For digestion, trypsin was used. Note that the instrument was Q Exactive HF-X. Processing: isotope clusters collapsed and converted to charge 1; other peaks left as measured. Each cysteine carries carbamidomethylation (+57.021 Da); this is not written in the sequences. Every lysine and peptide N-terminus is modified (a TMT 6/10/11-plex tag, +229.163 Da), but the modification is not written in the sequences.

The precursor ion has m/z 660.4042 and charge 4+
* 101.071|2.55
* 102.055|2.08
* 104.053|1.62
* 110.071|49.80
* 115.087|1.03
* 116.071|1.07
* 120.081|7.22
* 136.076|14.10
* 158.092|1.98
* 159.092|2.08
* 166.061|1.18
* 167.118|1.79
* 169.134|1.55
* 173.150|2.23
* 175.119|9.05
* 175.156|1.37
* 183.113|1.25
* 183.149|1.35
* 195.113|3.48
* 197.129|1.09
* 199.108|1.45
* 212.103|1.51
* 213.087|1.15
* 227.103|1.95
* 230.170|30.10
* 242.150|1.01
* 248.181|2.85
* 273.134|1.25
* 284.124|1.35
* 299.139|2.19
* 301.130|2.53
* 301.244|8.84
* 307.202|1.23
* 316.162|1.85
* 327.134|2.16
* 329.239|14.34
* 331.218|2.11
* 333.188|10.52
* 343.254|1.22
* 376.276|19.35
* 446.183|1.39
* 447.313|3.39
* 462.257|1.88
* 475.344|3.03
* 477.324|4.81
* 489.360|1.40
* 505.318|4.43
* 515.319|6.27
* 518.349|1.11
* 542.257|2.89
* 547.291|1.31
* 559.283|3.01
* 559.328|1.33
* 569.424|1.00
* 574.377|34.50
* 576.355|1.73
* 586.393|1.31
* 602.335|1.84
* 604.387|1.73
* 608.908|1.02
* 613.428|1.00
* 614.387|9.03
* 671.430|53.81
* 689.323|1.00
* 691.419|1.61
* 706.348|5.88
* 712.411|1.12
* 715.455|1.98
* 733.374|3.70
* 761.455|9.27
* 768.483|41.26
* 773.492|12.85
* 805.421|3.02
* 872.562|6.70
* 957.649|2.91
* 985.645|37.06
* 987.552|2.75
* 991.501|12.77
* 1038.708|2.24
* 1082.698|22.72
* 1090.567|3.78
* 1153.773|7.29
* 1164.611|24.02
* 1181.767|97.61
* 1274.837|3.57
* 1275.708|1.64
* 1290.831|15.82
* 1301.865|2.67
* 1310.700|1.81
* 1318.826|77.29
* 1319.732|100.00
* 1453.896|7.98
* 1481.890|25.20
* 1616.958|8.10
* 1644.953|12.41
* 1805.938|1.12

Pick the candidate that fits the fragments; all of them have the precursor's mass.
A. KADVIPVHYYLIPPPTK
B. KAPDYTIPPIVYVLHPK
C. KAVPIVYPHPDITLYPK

A - KADVIPVHYYLIPPPTK. Matched fragment ions of the b and y series: 13 for A, 1 for B and 2 for C.

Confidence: very strong
Annotated peaks:
376.276 → y(1)
477.324 → y(2)
574.377 → y(3)
671.430 → y(4)
768.483 → y(5)
773.492 → b(3)
872.562 → b(4)
985.645 → b(5)
1082.698 → b(6)
1181.767 → b(7)
1318.826 → b(8)
1481.890 → b(9)
1644.953 → b(10)
957.649 → a(5)
1153.773 → a(7)
1290.831 → a(8)
1453.896 → a(9)
1616.958 → a(10)
167.118 → int. PP-CO
169.134 → int. PV-CO
195.113 → int. PP
197.129 → int. PV
199.108 → int. PT
273.134 → int. HY-CO
299.139 → int. YY-CO
301.130 → int. HY
327.134 → int. YY
110.071 → imm H
136.076 → imm Y
230.170 → whole tag